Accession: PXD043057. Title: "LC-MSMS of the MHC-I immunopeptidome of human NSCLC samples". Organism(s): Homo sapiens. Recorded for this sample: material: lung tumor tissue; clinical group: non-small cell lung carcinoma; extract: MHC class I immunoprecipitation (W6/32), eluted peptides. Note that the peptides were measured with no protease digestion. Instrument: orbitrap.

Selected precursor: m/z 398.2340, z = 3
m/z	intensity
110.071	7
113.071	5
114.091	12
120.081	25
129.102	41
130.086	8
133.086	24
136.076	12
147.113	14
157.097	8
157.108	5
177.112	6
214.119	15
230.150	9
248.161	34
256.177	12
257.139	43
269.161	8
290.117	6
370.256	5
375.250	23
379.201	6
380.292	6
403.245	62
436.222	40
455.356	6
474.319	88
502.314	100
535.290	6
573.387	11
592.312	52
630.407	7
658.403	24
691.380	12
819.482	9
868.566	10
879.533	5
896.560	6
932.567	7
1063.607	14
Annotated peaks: 120.081 (b2-NH3++); 129.102 (y1-H2O+); 130.086 (y1-NH3+); 147.113 (y1+); 157.097 (VG internal); 214.119 (GVG internal); 230.150 (y2-H2O+); 248.161 (y2+); 256.177 (b2+); 290.117 (GMT internal); 375.250 (a3+); 379.201 (y3+); 403.245 (b3+); 436.222 (y4+); 474.319 (a4+); 502.314 (b4+); 535.290 (y5+); 592.312 (y6+); 630.407 (a6+); 658.403 (b6+); 691.380 (y7+)
Assignment: RVFVVGVGMTK - firm
Elemental formula: C54H93N15O13S
Calculated monoisotopic mass: 1191.6798 Da
Precursor mass error: +0.3 ppm
Backbone bonds with an ion: 9 of 10
Source protein: Sterol carrier protein 2 (SCP2, P22307)
Species: Homo sapiens